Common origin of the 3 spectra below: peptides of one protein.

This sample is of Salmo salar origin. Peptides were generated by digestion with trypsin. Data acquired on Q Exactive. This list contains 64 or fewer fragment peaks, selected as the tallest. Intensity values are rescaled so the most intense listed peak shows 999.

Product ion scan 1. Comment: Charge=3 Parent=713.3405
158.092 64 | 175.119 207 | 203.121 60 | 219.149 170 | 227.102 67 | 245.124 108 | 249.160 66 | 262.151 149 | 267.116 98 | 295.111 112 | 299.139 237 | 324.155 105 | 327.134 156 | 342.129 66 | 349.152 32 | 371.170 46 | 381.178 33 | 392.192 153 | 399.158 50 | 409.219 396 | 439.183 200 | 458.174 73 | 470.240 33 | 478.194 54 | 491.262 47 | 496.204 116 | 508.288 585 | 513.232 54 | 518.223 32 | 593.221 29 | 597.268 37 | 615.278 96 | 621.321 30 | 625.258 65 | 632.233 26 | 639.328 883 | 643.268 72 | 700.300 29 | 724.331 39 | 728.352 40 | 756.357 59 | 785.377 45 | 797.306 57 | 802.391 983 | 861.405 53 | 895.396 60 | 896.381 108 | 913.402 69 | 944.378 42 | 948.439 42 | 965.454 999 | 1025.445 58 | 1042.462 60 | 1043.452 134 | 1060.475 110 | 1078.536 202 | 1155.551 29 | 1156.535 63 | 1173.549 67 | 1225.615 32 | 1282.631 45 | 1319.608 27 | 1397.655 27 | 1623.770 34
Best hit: VFNGPPEDGFIYYMVFSR (prob. 99%)
What each peak is: {"y1-NH3": 158.092, "y1": 175.119, "a2": 219.149, "int PE": 227.102, "y2-NH3": 245.124, "y2": 262.151, "int YM-CO": 267.116, "int YM": 295.111, "int YY-CO": 299.139, "int PPE": 324.155, "int YY": 327.134, "int PED": 342.129, "int GPPE": 381.178, "y3-NH3": 392.192, "y3": 409.219, "int PPED": 439.183, "int YYM": 458.174, "y4-NH3": 491.262, "int PPEDG": 496.204, "y4": 508.288, "y5-H2O": 621.321, "y5": 639.328, "int PPEDGF": 643.268, "b7-NH3": 724.331, "y6": 802.391, "b9-H2O": 895.396, "b9-NH3": 896.381, "b9": 913.402, "y7": 965.454, "b10-H2O": 1042.462, "b10-NH3": 1043.452, "b10": 1060.475, "y8": 1078.536, "b11-H2O": 1155.551, "b11-NH3": 1156.535, "b11": 1173.549, "y9": 1225.615, "y10": 1282.631, "y11": 1397.655}

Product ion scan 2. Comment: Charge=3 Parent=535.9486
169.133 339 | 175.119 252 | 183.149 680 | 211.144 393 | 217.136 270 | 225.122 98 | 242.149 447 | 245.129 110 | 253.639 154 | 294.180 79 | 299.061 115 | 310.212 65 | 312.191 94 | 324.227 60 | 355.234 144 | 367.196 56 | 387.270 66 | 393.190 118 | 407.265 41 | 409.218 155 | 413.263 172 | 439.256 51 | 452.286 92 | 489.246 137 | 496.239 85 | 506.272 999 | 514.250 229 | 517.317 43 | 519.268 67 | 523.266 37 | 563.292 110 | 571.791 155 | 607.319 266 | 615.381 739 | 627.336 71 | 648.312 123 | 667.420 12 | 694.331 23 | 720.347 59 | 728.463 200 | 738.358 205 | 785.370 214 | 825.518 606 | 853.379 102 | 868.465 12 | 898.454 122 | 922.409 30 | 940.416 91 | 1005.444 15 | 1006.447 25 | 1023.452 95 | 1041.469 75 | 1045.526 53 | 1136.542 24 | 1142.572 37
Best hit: IQLPITSDMTPSFR (prob. 99%)
What each peak is: {"y1": 175.119, "b2-NH3": 225.122, "b2": 242.149, "y4-NH3 2+": 245.129, "y4 2+": 253.639, "int PIT-H2O": 294.180, "int PIT": 312.191, "int LPI": 324.227, "b3": 355.234, "y3": 409.218, "b4": 452.286, "y4-NH3": 489.246, "y4": 506.272, "int PITSD": 514.250, "y5": 607.319, "y6-H2O": 720.347, "y6": 738.358, "y7": 853.379, "y8-H2O": 922.409, "y8": 940.416, "y9-H2O": 1023.452, "y9": 1041.469, "y10-H2O": 1136.542}
Another precursor seems to contribute: GFFDPFLHENVMR (3+), giving y4 519.268, y5 648.312, y6 785.370, y7 898.454, y8 1045.526, y9 1142.572

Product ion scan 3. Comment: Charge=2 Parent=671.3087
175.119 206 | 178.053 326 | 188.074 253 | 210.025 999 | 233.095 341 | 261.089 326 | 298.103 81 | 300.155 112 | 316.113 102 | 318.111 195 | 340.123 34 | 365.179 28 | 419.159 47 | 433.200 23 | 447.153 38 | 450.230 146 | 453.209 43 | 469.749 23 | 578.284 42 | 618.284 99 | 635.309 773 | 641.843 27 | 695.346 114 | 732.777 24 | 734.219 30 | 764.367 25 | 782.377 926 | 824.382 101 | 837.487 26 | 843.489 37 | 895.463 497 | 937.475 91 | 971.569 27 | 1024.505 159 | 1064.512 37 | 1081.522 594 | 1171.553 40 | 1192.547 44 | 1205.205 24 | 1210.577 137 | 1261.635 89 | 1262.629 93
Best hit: MEGELFGQSTSR (prob. 99%)
What each peak is: {"y1": 175.119, "a2": 233.095, "b2": 261.089, "int EGE-H2O": 298.103, "int GEL": 300.155, "int EGE": 316.113, "b3": 318.111, "a4": 419.159, "y4-NH3": 433.200, "b4": 447.153, "y4": 450.230, "y5": 578.284, "y6-NH3": 618.284, "y6": 635.309, "y7-H2O": 764.367, "y7": 782.377, "y8": 895.463, "y9": 1024.505, "y10": 1081.522, "y11-H2O": 1192.547, "y11": 1210.577}

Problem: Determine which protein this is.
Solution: Complement C4 (LOC106573398, A0ABM3EVL7).